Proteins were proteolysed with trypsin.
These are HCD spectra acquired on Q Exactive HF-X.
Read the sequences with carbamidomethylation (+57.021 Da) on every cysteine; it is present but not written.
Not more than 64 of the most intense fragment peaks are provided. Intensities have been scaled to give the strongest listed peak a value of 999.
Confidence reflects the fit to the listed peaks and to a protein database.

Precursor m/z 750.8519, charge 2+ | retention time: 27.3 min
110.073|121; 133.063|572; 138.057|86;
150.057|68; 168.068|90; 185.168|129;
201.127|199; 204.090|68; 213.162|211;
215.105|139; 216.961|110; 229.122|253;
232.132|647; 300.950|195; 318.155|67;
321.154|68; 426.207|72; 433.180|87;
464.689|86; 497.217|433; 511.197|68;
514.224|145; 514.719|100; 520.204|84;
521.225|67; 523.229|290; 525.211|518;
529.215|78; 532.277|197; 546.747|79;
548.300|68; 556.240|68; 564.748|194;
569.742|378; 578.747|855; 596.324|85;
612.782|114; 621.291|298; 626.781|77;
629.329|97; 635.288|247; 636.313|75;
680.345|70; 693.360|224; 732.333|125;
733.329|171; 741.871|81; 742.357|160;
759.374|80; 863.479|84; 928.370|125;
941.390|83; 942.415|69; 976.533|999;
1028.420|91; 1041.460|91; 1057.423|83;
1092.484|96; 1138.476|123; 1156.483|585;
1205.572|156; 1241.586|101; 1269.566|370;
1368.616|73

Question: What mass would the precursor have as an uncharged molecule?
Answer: M = (m/z − 1.00728) × 2 = 1499.689 Da.

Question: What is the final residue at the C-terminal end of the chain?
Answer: Residue: asparagine (N).

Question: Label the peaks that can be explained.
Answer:
imm H: 110.073
y1+: 133.063
internal-IV-CO: 185.168
a2+: 201.127
internal-IV: 213.162
y2-NH3+: 215.105
b2+: 229.122
y2+: 232.132
y8-NH3++: 426.207
b4+: 433.180
b10++: 514.719
b11-H2O++: 569.742
b11++: 578.747
b12-NH3++: 626.781
b12++: 635.288
b9+: 941.390
b10+: 1028.420
b11-CH4SO+: 1092.484
b11-H2O+: 1138.476
b11+: 1156.483
b12-CH4SO+: 1205.572
b12+: 1269.566

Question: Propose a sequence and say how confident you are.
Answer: VEGM(ox)EAHGNSQIVN, probability 0.99